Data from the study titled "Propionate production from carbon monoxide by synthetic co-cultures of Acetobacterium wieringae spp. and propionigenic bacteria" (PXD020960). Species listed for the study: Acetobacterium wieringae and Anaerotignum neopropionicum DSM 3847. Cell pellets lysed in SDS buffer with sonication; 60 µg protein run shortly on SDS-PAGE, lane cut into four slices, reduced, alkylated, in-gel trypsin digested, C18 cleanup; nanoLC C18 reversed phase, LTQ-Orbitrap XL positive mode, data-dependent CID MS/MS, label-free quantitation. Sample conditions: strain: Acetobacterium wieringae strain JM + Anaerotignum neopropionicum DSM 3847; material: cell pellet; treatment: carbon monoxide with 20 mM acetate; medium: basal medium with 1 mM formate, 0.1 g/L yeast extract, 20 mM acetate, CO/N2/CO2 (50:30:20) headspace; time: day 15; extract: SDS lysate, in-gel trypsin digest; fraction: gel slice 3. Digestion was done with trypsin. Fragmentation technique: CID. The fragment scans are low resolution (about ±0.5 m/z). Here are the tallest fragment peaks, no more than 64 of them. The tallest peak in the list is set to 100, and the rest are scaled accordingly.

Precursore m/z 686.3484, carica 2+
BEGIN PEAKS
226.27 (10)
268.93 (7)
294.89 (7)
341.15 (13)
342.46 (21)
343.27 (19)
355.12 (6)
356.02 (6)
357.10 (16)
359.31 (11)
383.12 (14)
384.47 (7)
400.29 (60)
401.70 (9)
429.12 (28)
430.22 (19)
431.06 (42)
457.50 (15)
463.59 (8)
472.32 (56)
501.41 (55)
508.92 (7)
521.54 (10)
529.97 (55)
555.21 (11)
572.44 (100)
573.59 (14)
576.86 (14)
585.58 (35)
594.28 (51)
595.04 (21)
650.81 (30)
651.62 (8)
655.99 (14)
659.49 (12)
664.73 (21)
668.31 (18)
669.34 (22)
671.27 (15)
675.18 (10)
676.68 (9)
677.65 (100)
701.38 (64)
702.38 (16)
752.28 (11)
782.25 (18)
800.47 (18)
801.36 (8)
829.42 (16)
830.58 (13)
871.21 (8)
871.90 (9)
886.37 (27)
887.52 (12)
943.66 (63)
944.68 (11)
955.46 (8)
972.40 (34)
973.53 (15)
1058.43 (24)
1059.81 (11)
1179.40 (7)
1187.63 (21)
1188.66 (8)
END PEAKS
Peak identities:
  400.29 y3
  501.41 y4
  572.44 y5
  701.38 y6
  829.42 y7
  886.37 y8
  943.66 y9
  472.32 y9^2
  1058.43 y10
  529.97 y10^2
  1187.63 y11
  594.28 y11^2
  650.81 y12^2
  429.12 b4
  671.27 b7
  800.47 b8
  972.40 b10
  463.59 y9-H2O^2
  955.46 b10-NH3
  1179.40 b12-H2O
  677.65 p-H2O^2
  573.59 y5 M+1
  702.38 y6 M+1
  801.36 b8 M+1
  887.52 y8 M+1
  944.68 y9 M+1
  973.53 b10 M+1
  1188.66 y11 M+1
Top hit: ALEDGGKEATPQR (near certain)
Modified residues: none; Elemental formula: C56H94N18O22; Theoretical neutral mass: 1370.6790 Da; Mass error: +2.4 ppm; Explained intensity: 65%; Backbone bonds with an ion: 10 of 12; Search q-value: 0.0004; Source protein: High-affinity zinc uptake system binding-protein ZnuA (znuA, A0A136WEP6); Measured neutral mass: 1370.682 Da; Specificity: one end was not made by the enzyme; Stretches of unproven order: P11-R13